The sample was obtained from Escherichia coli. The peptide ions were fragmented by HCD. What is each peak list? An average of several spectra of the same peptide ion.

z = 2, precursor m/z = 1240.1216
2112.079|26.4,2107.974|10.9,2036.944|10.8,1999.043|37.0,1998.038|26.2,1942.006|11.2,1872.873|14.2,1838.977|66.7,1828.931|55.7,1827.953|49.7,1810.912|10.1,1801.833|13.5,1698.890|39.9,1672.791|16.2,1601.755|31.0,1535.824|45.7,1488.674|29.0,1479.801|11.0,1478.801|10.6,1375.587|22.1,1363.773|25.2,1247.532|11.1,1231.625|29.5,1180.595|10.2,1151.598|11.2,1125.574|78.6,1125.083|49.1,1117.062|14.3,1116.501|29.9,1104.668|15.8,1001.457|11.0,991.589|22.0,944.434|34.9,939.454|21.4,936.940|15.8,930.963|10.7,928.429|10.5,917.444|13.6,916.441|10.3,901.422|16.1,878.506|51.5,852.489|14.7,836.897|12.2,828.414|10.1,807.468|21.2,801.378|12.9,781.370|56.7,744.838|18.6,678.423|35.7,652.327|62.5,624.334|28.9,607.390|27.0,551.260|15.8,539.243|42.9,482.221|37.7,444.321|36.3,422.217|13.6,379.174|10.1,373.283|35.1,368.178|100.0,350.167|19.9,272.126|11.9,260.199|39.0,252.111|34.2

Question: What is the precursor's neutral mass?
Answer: The value is 2478.229 Da, the product of (m/z − 1.00728) and 2.

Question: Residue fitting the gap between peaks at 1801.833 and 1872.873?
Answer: With a residue mass of 71.037, alanine (A) matches the gap of 71.040.

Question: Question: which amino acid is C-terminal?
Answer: The residue is lysine (K).

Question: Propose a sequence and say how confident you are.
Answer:
* MVHNGIEYGDMQLIAEAYALLK	confident, 99%

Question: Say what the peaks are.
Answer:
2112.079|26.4 y19,2107.974|10.9 unknown,2036.944|10.8 unknown,1999.043|37.0 y18 13C,1998.038|26.2 y18,1942.006|11.2 unknown,1872.873|14.2 b17,1838.977|66.7 unknown,1828.931|55.7 unknown,1827.953|49.7 unknown,1810.912|10.1 y16-NH3,1801.833|13.5 b16,1698.890|39.9 y15,1672.791|16.2 b15,1601.755|31.0 b14,1535.824|45.7 y14,1488.674|29.0 b13,1479.801|11.0 y13 13C,1478.801|10.6 y13,1375.587|22.1 b12,1363.773|25.2 y12,1247.532|11.1 b11,1231.625|29.5 p-NH3++,1180.595|10.2 unknown,1151.598|11.2 unknown,1125.574|78.6 y20++ 13C,1125.083|49.1 y20++,1117.062|14.3 unknown,1116.501|29.9 unknown,1104.668|15.8 y10,1001.457|11.0 b9,991.589|22.0 y9,944.434|34.9 b8,939.454|21.4 unknown,936.940|15.8 b17++,930.963|10.7 unknown,928.429|10.5 b17-NH3++,917.444|13.6 unknown,916.441|10.3 a8,901.422|16.1 b16++,878.506|51.5 y8,852.489|14.7 unknown,836.897|12.2 b15++,828.414|10.1 unknown,807.468|21.2 y7,801.378|12.9 b14++,781.370|56.7 b7,744.838|18.6 b13++,678.423|35.7 y6,652.327|62.5 b6,624.334|28.9 a6,607.390|27.0 y5,551.260|15.8 unknown,539.243|42.9 b5,482.221|37.7 b4,444.321|36.3 y4,422.217|13.6 internal-HNGI,379.174|10.1 unknown,373.283|35.1 y3,368.178|100.0 b3,350.167|19.9 b3-H2O,272.126|11.9 internal-AEA,260.199|39.0 y2,252.111|34.2 internal-HN